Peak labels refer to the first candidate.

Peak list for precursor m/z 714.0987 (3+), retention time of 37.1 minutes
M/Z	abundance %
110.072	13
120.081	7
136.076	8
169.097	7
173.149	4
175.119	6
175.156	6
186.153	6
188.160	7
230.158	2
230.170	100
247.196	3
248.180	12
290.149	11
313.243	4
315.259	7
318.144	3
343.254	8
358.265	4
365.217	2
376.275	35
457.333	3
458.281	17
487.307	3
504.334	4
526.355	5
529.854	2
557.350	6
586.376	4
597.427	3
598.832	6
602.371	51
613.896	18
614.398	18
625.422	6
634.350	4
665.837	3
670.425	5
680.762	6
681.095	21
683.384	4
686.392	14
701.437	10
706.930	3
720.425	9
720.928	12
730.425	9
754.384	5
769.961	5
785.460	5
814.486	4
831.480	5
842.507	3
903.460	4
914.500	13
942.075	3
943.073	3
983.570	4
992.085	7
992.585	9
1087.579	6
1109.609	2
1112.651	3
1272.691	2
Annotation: 230.170 (intact tag), 358.265 (y(1)-H2O), 376.275 (y(1)), 458.281 (b(1)), 487.307 (y(2)-H2O), 526.355 (internal PAK(tmt)), 529.854 (y(5)++), 557.350 (b(2)), 602.371 (y(3)), 613.896 (y(7)++), 614.398 (y(7)++ 13C), 625.422 (internal PAK(tmt)V), 686.392 (b(3)), 701.437 (y(4)), 720.425 (b(8)++), 720.928 (b(8)++ 13C), 769.961 (b(9)++), 785.460 (b(4)), 914.500 (b(5))
Best candidate: (tmt)-K(succ)VEVEPAK(tmt)VPEK(tmt)
Reliability: 90%
Alternatives: none
PTMs: a TMT 6/10/11-plex tag on the N-terminus, succinylation on K1, a TMT 6/10/11-plex tag on K8 and a TMT 6/10/11-plex tag on K12
Molecular formula: C89[13C]12H169N18[15N]3O28
Error: -0.8 ppm
Share of listed intensity explained: 57%
Cleavages seen: 9 of 11
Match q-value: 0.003
Source protein: Titin (Ttn, A2ASS6)
Protein's organism: Mus musculus
Precursor neutral mass: 2139.274 Da

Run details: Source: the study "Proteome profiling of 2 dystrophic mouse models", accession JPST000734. The sample comes from Mus musculus. Experimental condition: strain: C57BL/6 background; material: tibialis anterior muscle; health: mixed: healthy and Duchenne muscular dystrophy models; multiplexed genotypes: wild type, mdx, mdx52 (3 mice each); fraction: IEF fraction 52. The digest was prepared with trypsin. Data were collected with HCD fragmentation on Q Exactive.